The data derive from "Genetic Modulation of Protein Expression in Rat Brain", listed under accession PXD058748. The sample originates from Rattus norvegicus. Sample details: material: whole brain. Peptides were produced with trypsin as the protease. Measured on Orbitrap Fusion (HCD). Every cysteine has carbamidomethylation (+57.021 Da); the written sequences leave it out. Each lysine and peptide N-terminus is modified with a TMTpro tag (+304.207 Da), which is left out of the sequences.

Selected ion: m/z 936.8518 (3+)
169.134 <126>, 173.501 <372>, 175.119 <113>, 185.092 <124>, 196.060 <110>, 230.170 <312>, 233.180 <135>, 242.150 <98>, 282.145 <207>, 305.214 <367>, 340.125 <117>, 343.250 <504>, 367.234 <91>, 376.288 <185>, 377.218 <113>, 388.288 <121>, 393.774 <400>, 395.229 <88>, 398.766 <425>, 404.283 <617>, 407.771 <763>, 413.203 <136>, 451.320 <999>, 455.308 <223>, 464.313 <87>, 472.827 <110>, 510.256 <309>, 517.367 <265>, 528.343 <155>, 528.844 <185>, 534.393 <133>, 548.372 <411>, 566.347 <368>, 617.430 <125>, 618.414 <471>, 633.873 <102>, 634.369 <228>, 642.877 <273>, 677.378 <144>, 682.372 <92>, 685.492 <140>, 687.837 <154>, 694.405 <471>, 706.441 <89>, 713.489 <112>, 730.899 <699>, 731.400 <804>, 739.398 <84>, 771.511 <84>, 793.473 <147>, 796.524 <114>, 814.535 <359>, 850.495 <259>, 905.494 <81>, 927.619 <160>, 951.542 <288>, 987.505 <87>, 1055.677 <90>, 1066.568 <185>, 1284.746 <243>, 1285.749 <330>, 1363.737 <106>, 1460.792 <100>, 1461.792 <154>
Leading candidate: VLM(+15.99)LTLQNDPPSLDTGVQDK
ID confidence: 99%
Calculated monoisotopic mass: 2807.5236 Da | Error: +3.6 ppm | Backbone bonds with an ion: 11 of 19 | Observed mass: 2807.534 Da | Residues the ladder does not order: M3-D9, P11-L13
Annotated peaks: y1+ 451.320, y2+ 566.347, y3+ 694.405, y4+ 793.473, y5+ 850.495, y6+ 951.542, y7+ 1066.568, y10+ 1363.737, y10++ 682.372, y11+ 1460.792, y11++ 730.899, b1+ 404.283, b2+ 517.367, y3-NH3+ 677.378, b4-CH4SO+ 713.489, b5-CH4SO+ 814.535, b6-CH4SO+ 927.619, b7-CH4SO+ 1055.677, b9-CH4SO+ 1284.746, a1+ 376.288, internal PPS 282.145, internal PPSL 395.229, internal PSLD 413.203, internal PPSLD 510.256, intact tag 305.214, y11++ isotope 731.400, b9-CH4SO+ isotope 1285.749, y11+ isotope 1461.792